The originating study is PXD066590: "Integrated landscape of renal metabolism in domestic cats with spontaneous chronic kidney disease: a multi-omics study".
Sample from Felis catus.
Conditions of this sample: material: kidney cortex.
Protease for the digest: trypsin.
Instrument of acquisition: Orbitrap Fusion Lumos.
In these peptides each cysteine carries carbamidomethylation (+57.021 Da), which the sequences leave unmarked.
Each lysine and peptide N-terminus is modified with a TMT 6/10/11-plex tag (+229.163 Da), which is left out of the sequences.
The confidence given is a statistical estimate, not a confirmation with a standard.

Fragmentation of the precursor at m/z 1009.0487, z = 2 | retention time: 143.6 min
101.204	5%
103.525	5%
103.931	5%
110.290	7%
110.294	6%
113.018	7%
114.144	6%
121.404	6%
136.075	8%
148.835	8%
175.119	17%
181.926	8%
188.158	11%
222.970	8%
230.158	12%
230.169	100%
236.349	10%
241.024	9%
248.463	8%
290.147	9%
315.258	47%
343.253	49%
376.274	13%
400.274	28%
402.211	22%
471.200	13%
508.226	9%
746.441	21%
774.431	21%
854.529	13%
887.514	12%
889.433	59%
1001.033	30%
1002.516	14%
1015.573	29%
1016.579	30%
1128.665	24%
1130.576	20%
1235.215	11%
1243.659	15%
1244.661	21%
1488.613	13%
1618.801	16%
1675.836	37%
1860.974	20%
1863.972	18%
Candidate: LGPNYLQIPVNCPFR
Confidence: near certain, 99%
Modified residues: only the fixed ones; Formula: C90[13C]4H146N23[15N]O23S; Calculated mass: 2016.0818 Da; Error: +0.5 ppm; Bond coverage: 7 of 14; Organism: Felis catus; Order taken from the database: P3-Y5, P9-F14
Fragment matches: {"136.08": "Imm-Y", "175.12": "y1", "230.17": "intact tag", "315.26": "a1", "343.25": "b1", "400.27": "b2", "402.21": "y3-17", "471.20": "internal PVNC", "746.44": "a5", "774.43": "b5", "887.51": "b6", "889.43": "y7", "1002.52": "y8", "1015.57": "b7", "1016.58": "b7 isotope", "1128.67": "b8", "1130.58": "y9", "1243.66": "y10", "1244.66": "y10 isotope"}